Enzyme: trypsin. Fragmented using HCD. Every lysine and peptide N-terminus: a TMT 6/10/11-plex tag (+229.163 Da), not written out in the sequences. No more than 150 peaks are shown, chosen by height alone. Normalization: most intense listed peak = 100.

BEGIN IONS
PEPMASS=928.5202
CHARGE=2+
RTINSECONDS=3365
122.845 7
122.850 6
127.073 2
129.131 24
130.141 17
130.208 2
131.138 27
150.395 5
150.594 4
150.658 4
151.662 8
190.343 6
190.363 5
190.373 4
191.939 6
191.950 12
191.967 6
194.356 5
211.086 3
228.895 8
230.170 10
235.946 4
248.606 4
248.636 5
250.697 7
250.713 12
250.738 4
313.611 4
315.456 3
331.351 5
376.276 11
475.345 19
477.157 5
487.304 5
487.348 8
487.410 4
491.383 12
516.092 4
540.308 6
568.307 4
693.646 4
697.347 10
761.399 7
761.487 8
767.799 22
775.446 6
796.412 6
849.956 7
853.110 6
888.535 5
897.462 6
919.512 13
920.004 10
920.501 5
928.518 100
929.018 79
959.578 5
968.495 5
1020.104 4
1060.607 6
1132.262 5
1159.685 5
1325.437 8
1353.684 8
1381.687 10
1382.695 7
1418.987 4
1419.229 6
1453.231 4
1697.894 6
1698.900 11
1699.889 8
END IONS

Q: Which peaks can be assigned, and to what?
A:
| m/z | ion |
|---|---|
| 376.276 | y1 |
| 475.345 | y2 |
| 775.446 | y5 |
| 888.535 | y6 |
| 959.578 | y7 |
| 1060.607 | y8 |
| 1159.685 | y9 |
| 568.307 | b3 |
| 697.347 | b4 |
| 796.412 | b5 |
| 897.462 | b6 |
| 968.495 | b7 |
| 1381.687 | b11 |
| 540.308 | a3 |
| 919.512 | precursor-H2O++ |
| 928.518 | precursor++ |
| 230.170 | cleaved tag |
| 129.131 | reporter |
| 130.141 | reporter |
| 131.138 | reporter |
| 929.018 | precursor++ isotope |
| 1382.695 | b11 isotope |

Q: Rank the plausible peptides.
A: SNHEVTAINADVK, probability 99%

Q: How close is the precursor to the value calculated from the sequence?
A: Theory gives m/z 928.5175; the error is then +2.9 ppm.

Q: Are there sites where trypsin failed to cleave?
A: No missed sites.

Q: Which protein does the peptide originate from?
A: FAD-dependent oxidoreductase (E6L36_12780, A0A508YYN2), residues 78 to 90.

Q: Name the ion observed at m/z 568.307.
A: The ion observed at m/z 568.307 is b3. It represents the first 3 residues (SNH), charge 1+.